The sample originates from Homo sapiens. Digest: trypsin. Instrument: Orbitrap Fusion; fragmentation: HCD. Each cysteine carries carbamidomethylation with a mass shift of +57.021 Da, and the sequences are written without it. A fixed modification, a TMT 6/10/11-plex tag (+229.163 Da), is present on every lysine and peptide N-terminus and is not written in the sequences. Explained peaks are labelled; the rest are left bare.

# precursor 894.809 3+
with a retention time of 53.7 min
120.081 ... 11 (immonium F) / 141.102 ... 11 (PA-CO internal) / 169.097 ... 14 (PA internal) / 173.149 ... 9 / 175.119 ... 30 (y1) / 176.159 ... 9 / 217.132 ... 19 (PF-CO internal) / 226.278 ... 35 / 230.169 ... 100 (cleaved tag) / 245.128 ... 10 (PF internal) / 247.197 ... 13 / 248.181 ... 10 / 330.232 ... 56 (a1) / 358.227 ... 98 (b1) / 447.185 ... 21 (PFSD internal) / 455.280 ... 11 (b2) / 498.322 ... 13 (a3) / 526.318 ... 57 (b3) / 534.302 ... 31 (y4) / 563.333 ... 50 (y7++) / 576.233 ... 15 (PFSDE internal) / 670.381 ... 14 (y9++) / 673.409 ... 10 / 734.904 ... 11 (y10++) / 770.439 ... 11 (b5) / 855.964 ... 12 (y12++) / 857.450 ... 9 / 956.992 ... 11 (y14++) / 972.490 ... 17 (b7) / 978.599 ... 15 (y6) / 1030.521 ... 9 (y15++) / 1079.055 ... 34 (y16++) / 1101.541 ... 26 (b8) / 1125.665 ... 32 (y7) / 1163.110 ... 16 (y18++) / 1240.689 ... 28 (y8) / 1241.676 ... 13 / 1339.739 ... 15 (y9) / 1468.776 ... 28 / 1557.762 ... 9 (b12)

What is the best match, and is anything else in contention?
QPAPFSDEIEVDFSKPYVR
Posterior probability: 99%

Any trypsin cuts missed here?
Missed cleavages: none.

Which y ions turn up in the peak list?
y1, y4, y6, y7, y8, y9, y10, y12, y14, y15, y16 and y18.

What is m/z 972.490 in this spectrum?
The peak at m/z 972.490 is assigned to b7, which represents the first 7 residues (QPAPFSD), charge 1+.